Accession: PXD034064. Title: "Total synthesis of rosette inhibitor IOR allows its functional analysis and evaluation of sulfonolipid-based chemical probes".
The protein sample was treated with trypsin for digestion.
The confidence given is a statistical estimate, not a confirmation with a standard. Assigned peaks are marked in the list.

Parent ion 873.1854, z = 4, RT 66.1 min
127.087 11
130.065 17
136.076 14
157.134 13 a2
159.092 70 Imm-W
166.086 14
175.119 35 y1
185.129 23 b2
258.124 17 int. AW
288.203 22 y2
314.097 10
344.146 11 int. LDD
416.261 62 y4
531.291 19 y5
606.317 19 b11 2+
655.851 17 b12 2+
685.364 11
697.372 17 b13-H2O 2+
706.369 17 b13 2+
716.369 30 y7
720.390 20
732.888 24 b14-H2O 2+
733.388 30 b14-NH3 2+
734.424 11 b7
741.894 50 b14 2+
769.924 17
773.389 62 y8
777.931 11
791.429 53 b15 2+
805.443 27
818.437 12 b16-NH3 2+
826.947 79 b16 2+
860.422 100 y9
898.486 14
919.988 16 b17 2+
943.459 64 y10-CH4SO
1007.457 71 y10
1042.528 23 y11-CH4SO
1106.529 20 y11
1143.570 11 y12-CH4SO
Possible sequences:
#1 IAIK(+43.01)GAHPQHDVTAVAWLDDTTVM(+15.99)SGGQDGALR, 0.90
Modifications: carbamylation on K4 and oxidation on M24
Chemical formula: C149H237N45O50S
Calculated mass: 3488.7107 Da
Bond coverage: 18 of 32
Organism: Salpingoeca rosetta
Observed mass: 3488.712 Da
Order not fixed by the main ion series: I1-A2, I3-H7, P8-D11, L18-T22, G27-Q28, G30-A31